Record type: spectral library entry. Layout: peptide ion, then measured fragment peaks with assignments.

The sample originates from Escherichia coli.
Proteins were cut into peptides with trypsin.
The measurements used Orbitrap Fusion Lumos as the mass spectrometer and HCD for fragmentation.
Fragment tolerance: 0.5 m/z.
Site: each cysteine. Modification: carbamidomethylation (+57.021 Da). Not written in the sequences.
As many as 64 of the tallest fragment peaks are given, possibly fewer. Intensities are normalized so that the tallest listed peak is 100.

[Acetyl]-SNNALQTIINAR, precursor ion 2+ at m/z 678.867
```
112.06 : 41;
120.07 : 14;
129.11 : 33;
130.08 : 20;
136.17 : 57;
147.18 : 14;
152.04 : 68;
175.18 : 15 = y1;
181.12 : 16;
185.19 : 16;
187.09 : 39;
198.21 : 19;
199.18 : 22;
200.18 : 14;
216.19 : 19 = a2;
226.13 : 41 = b2-H2O;
227.19 : 39;
228.25 : 14;
244.15 : 100 = b2;
245.18 : 29;
296.25 : 14;
300.21 : 26;
301.26 : 14;
312.18 : 21;
313.18 : 33;
330.09 : 26 = a3;
339.23 : 15;
340.23 : 22 = b3-H2O;
341.17 : 24 = b3-NH3;
342.20 : 14;
357.17 : 13;
358.22 : 29 = b3;
359.22 : 17;
384.22 : 23;
396.37 : 14;
397.27 : 22;
413.26 : 16;
414.31 : 14;
456.22 : 18;
473.25 : 25 = y4;
474.27 : 20;
525.34 : 16 = b5-NH3;
526.27 : 31;
527.37 : 13;
586.38 : 21 = y5;
587.33 : 24;
639.32 : 14;
658.65 : 25;
669.51 : 21;
699.40 : 30;
700.41 : 42;
733.49 : 17;
745.66 : 13;
790.46 : 38;
812.56 : 17;
813.51 : 28;
861.46 : 52;
974.61 : 25;
987.55 : 16;
988.19 : 29;
998.66 : 13;
999.65 : 42 = y9;
1000.62 : 17 = y9 M+1;
1045.64 : 24
```
Probability correct: 99%

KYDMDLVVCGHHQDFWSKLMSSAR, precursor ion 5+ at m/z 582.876
```
112.06 : 31;
120.11 : 53 = imm. F;
129.13 : 57;
130.13 : 29;
136.10 : 83 = imm. Y;
147.13 : 23;
152.15 : 89;
159.12 : 40 = imm. W;
169.20 : 47;
171.18 : 24;
173.04 : 21;
175.16 : 32 = y1;
183.13 : 19;
185.23 : 31;
187.17 : 19;
197.14 : 37;
199.27 : 26;
201.15 : 24;
213.24 : 19;
246.21 : 20 = y2;
258.13 : 19;
312.14 : 24;
356.27 : 21;
371.18 : 38;
399.33 : 22;
420.26 : 22 = y4;
440.30 : 21 = y8++;
441.20 : 29;
442.27 : 22;
449.41 : 19;
467.25 : 19;
469.31 : 29;
470.33 : 38;
484.26 : 24;
497.56 : 23;
498.22 : 100;
498.96 : 29;
520.45 : 31;
525.41 : 24;
534.02 : 30;
538.31 : 26 = b4;
551.25 : 44 = y5;
555.30 : 41;
564.39 : 22;
565.29 : 39;
573.40 : 22;
574.25 : 21;
577.38 : 22;
649.81 : 25 = y16+++;
653.30 : 38 = b5;
664.41 : 43 = y6;
665.38 : 23 = y6 M+1;
674.28 : 19;
682.89 : 34 = y17+++;
686.52 : 22;
766.42 : 32 = b6;
767.45 : 20 = b6 M+1;
792.50 : 20 = y7;
797.48 : 28;
798.54 : 20;
799.45 : 24;
879.53 : 26 = y8;
995.56 : 27;
1066.63 : 20
```
Probability correct: 99%